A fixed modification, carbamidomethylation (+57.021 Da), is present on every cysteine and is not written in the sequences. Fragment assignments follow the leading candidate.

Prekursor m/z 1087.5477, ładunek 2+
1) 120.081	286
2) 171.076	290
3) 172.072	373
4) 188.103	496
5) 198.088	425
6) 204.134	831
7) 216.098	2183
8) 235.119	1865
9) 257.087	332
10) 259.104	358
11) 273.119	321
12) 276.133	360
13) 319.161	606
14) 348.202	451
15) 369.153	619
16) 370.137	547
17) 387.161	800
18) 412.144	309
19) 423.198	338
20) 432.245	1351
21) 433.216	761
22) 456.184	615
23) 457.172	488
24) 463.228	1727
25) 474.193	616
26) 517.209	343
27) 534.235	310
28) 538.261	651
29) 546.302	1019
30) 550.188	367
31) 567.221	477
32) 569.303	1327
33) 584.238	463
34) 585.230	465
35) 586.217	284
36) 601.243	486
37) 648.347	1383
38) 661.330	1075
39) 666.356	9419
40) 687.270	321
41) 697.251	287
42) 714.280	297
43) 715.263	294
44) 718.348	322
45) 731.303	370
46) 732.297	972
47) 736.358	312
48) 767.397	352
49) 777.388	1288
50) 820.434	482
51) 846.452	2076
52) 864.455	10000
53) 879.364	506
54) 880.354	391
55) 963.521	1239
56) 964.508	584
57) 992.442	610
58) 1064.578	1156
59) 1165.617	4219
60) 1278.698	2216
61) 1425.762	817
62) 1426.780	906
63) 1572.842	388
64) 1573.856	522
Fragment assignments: y2 (204.134), y3 (319.161), y4 (432.245), y5 (569.303), y6 (666.356), y7 (767.397), y8 (864.455), y9 (963.521), y10 (1064.578), y11 (1165.617), y12 (1278.698), y13 (1425.762), y14 (1572.842), b2 (216.098), b4 (387.161), b5 (474.193), y6-H2O (648.347), y8-H2O (846.452), b2-H2O (198.088), b4-H2O (369.153), b4-NH3 (370.137), b5-H2O (456.184), b6-H2O (584.238), b6-NH3 (585.230), b7-H2O (731.303), b7-NH3 (732.297), b8-NH3 (879.364), b9-NH3 (992.442), a2 (188.103), internal NG (172.072), internal PH (235.119), internal NGS (259.104), internal TNG (273.119), internal QF (276.133), internal PHL (348.202), internal HLDG (423.198), internal PTPH (433.216), internal PHLD (463.228), internal PTPHL (546.302), internal PTPHLD (661.330), Imm-F (120.081), y14 isotope (1573.856)
Sequence: NTNGSQFFITTVPTPHLDGK 98%
Modified residues: none; Calculated monoisotopic mass: 2173.0804 Da; Intensity explained: 85%; Bond coverage: 16 of 19; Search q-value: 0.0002; Precursor neutral mass: 2173.081 Da; Order not shown by the fragments: N1-T2, N3-G4, G19-K20

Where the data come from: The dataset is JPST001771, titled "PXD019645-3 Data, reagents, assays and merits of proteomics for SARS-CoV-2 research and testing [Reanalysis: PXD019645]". The sample: material: cells. Protease for the digest: trypsin. Instrument = Orbitrap Fusion Lumos.